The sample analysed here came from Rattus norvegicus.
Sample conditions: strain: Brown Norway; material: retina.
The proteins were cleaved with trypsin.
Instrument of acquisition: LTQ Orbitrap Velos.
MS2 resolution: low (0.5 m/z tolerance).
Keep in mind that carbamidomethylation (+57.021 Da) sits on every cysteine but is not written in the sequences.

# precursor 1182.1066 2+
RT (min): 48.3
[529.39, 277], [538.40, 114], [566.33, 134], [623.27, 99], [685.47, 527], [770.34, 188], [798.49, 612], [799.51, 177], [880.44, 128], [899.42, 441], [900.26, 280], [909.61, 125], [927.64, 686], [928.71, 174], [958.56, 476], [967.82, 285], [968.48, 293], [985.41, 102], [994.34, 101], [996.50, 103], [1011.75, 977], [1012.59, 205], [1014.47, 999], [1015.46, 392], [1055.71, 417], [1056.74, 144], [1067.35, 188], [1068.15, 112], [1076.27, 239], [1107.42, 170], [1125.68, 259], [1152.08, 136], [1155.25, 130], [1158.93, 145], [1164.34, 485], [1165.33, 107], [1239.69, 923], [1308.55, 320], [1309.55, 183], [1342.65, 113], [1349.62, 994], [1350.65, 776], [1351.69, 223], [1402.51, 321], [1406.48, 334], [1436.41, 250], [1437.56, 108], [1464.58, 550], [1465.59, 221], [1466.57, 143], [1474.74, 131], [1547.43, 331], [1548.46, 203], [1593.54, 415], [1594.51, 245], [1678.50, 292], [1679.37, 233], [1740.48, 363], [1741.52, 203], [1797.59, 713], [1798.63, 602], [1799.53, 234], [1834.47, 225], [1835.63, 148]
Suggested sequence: LVESHGFEDYMKELGVGLALR 0.99
Formula: C106H167N27O32S
Share of listed intensity explained: 62%
Taxon: Rattus norvegicus
Measured neutral mass: 2362.199 Da
Ions assigned:
- 529.39: y5
- 538.40: a5
- 566.33: b5
- 623.27: b6
- 685.47: y7
- 770.34: b7
- 798.49: y8
- 799.51: y8 isotope
- 899.42: b8
- 900.26: b8 isotope
- 927.64: y9
- 928.71: y9 isotope
- 996.50: b9-18
- 1011.75: y18^2+
- 1014.47: b9
- 1015.46: b9 isotope
- 1055.71: y10
- 1056.74: y10 isotope
- 1076.27: y19^2+
- 1125.68: y20^2+
- 1308.55: b11
- 1309.55: b11 isotope
- 1349.62: y12
- 1350.65: y12 isotope
- 1436.41: b12
- 1437.56: b12 isotope
- 1464.58: y13
- 1465.59: y13 isotope
- 1593.54: y14
- 1594.51: y14 isotope
- 1797.59: y16
- 1798.63: y16 isotope